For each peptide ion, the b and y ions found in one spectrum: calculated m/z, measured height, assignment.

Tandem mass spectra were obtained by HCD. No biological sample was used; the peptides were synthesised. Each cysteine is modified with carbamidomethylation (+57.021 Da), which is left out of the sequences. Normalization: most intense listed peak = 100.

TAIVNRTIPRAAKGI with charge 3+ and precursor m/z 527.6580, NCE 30
132.102 ... 10 (y1)
173.092 ... 31 (b2)
189.123 ... 16 (y2)
286.176 ... 7 (b3)
317.218 ... 1 (y3)
328.198 ... 2 (b6++)
356.727 ... 3 (y7++)
378.722 ... 4 (b7++)
561.841 ... 2 (b10++)
597.359 ... 2 (b11++)
598.865 ... 9 (y11++)
632.878 ... 3 (b12++)
648.399 ... 50 (y12++)
696.925 ... 53 (b13++)
704.941 ... 100 (y13++)
712.446 ... 16 (y7)
725.436 ... 18 (b14++)
740.460 ... 29 (y14++)
756.436 ... 3 (b7)
869.520 ... 2 (b8)

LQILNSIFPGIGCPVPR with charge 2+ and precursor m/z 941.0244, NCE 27
175.119 ... 1 (y1)
242.150 ... 42 (b2)
272.172 ... 10 (y2)
355.234 ... 32 (b3)
550.289 ... 2 (y10++)
582.361 ... 4 (b5)
628.324 ... 3 (y5)
669.393 ... 8 (b6)
685.345 ... 21 (y6)
782.477 ... 5 (b7)
798.429 ... 4 (y7)
855.451 ... 6 (y8)
929.545 ... 5 (b8)
952.503 ... 100 (y9)
1099.572 ... 80 (y10)
1196.704 ... 2 (b11)
1212.656 ... 20 (y11)
1299.688 ... 23 (y12)
1413.731 ... 35 (y13)
1526.815 ... 16 (y14)
1639.899 ... 6 (y15)

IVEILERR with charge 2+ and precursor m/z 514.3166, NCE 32
175.119 ... 100 (y1)
213.160 ... 64 (b2)
287.177 ... 4 (y4++)
331.220 ... 65 (y2)
342.202 ... 57 (b3)
343.719 ... 58 (y5++)
408.240 ... 37 (y6++)
455.286 ... 22 (b4)
457.775 ... 72 (y7++)
460.263 ... 9 (y3)
568.370 ... 6 (b5)
573.347 ... 21 (y4)
686.431 ... 25 (y5)
697.413 ... 9 (b6)
815.473 ... 54 (y6)
853.514 ... 25 (b7)
914.542 ... 16 (y7)